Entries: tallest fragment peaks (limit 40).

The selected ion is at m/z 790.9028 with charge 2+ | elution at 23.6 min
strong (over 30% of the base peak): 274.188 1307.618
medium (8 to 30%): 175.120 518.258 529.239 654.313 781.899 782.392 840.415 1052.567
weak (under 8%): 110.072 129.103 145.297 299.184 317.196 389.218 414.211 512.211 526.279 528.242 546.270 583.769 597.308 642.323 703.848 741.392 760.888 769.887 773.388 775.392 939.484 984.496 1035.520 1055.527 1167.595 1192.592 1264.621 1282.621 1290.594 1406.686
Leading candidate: AARDDIVGWAHDVR
Posterior probability: 0.99
PTMs: none | Error: +3.5 ppm | Explained intensity: 86% | Backbone bonds with an ion: 10 of 13 | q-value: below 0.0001 | Protein: Flavodoxin (DVU_2680, P00323) | Protein positions: 132-145 | Protein's organism: Nitratidesulfovibrio vulgaris | Measured neutral mass: 1579.791 Da
Explained peaks: 175.120 y1, 274.188 y2, 389.218 y3, 526.279 y4, 597.308 y5, 840.415 y7, 939.484 y8, 1052.567 y9, 1167.595 y10, 1282.621 y11, 299.184 b3, 414.211 b4, 529.239 b5, 642.323 b6, 741.392 b7, 984.496 b9, 1055.527 b10, 1192.592 b11, 1307.618 b12, 654.313 b12^2+, 1406.686 b13, 703.848 b13^2+, 1264.621 y11-H2O, 512.211 b5-NH3, 1290.594 b12-NH3, 781.899 p-H2O^2+, 782.392 p-NH3^2+, 110.072 H immonium

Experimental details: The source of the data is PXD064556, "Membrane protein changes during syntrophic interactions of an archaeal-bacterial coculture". Species listed for the study: Nitratidesulfovibrio vulgaris str. Hildenborough and Methanococcus maripaludis S2. The sample: material: whole cells; medium: CCMA medium, anaerobic, 37 °C; time: stationary phase. Protease used: trypsin. Fragmentation: HCD; instrument: Orbitrap Exploris 480.